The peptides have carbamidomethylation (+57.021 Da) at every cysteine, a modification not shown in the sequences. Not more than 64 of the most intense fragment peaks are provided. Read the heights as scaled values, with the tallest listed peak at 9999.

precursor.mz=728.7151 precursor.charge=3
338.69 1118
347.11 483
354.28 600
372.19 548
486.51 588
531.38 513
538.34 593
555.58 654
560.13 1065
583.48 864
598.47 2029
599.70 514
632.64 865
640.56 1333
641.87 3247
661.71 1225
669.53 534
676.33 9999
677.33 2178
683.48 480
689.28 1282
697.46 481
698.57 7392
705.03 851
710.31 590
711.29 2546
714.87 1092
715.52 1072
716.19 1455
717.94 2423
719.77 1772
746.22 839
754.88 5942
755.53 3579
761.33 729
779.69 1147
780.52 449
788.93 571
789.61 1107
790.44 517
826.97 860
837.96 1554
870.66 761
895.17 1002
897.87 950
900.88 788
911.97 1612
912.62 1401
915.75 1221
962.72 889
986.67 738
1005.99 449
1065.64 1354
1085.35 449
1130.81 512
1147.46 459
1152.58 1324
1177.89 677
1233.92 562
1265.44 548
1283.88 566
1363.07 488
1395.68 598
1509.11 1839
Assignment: LLVQEQEAKENLIPASDMR
How sure: highly likely, 90%
Molecular formula: C93H158N26O32S
Calculated mass: 2183.1256 Da
Mass error: -1.0 ppm
Share of listed intensity explained: 40%
Cleavages seen: 5 of 18
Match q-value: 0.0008
What each peak is: 676.33: y6; 789.61: y7; 583.48: b5; 641.87: b11++; 698.57: b12++; 1509.11: b13; 754.88: b13++; 1005.99: b18++; 746.22: b13-H2O++; 555.58: a5; 677.33: y6 M+1; 790.44: y7 M+1

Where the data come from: Sample organism: Arabidopsis thaliana. Coimmunoprecipitation of GFP-MAIGO3 from Arabidopsis, followed by LC-MS/MS on an LTQ Orbitrap. The proteins had been digested by trypsin. Measurements were performed with LTQ Orbitrap as the instrument. Fragment m/z values are accurate only to about 0.5.